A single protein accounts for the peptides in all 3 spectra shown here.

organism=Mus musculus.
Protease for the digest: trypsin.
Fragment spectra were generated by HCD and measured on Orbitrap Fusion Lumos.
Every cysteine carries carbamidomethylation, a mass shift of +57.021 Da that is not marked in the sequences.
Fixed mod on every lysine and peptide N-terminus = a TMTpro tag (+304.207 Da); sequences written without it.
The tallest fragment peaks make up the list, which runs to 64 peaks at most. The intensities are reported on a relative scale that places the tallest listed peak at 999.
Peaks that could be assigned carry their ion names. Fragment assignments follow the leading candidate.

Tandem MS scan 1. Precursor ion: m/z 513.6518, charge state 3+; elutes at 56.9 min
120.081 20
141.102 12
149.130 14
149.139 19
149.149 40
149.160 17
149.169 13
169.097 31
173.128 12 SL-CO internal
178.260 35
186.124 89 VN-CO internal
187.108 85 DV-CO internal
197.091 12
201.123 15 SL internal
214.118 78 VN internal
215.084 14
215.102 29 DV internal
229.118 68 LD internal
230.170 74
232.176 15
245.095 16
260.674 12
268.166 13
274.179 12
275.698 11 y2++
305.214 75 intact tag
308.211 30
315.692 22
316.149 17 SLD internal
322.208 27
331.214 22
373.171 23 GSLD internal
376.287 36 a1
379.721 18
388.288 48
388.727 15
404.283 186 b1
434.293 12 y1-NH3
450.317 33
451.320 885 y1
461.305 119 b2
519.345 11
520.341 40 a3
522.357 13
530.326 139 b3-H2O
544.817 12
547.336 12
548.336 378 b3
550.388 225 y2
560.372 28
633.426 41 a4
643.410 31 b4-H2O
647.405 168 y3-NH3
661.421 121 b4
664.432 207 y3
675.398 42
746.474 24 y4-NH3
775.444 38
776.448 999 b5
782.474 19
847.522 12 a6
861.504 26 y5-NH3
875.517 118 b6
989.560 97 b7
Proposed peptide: VGSLDVNVK
Estimated probability: 99%

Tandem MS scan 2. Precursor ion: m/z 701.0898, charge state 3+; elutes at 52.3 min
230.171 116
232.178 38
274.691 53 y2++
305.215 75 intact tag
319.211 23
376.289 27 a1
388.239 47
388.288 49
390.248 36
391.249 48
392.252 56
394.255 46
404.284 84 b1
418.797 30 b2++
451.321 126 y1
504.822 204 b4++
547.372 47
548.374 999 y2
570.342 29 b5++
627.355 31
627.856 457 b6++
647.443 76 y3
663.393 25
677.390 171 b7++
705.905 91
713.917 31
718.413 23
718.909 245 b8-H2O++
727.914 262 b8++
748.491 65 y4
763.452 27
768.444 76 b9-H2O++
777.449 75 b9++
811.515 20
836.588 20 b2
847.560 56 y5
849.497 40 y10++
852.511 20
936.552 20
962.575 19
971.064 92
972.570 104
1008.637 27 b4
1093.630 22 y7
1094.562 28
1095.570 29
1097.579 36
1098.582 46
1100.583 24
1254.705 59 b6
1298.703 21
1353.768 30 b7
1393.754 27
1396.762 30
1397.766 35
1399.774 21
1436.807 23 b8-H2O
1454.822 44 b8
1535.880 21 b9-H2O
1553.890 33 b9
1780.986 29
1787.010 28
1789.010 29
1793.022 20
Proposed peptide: VKGDMDVTVPK
Estimated probability: 99%

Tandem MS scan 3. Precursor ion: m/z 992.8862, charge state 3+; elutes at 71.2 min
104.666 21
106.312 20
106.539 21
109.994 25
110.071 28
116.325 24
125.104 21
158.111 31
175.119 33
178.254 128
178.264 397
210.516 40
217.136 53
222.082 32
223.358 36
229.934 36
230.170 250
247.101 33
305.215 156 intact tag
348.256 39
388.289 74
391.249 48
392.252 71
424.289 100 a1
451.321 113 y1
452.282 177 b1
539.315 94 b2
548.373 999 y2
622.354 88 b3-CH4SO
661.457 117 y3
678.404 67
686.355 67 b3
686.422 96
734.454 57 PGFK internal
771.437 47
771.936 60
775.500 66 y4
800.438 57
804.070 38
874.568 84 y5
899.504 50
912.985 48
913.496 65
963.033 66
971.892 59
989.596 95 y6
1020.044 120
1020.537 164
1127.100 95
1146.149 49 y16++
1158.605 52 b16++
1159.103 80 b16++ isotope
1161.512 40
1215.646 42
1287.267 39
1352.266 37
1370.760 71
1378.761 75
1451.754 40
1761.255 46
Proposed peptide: FSM(ox)PGFKGEGPEVDVNLPK
Estimated probability: 99%

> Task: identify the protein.
AHNAK nucleoprotein (Ahnak, E9Q616).